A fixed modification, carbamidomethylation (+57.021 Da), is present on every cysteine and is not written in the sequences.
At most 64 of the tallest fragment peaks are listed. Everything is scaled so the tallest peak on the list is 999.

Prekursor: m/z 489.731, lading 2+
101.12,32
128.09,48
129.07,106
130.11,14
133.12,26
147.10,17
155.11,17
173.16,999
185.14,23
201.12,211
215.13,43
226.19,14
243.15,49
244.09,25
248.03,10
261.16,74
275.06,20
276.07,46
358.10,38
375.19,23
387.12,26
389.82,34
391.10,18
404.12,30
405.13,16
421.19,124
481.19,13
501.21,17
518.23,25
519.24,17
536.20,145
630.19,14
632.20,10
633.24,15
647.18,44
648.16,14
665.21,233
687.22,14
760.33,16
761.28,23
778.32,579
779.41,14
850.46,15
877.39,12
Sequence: TVIEDCNK [99%]
Molecular formula: C39H67N11O16S
Monoisotopic mass: 977.4488 Da
Bonds covered: 6 of 7
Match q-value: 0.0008
Measured neutral mass: 977.447 Da
Stretches of unproven order: T1-V2
Explained peaks: y1-H2O (129.07), y1 (147.10), a2 (173.16), b2 (201.12), y2-H2O (243.15), y2 (261.16), y6++ (389.82), y3-NH3 (404.12), y3 (421.19), y4-H2O (518.23), y4 (536.20), y5-H2O (647.18), y5 (665.21), y6-NH3 (761.28), y6 (778.32), y6 13C (779.41)

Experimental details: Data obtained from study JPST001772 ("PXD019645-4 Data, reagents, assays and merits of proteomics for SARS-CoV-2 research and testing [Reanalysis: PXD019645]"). Cleavage enzyme: trypsin. Instrument: Orbitrap Fusion Lumos. The fragment scans are low resolution (about ±0.5 m/z).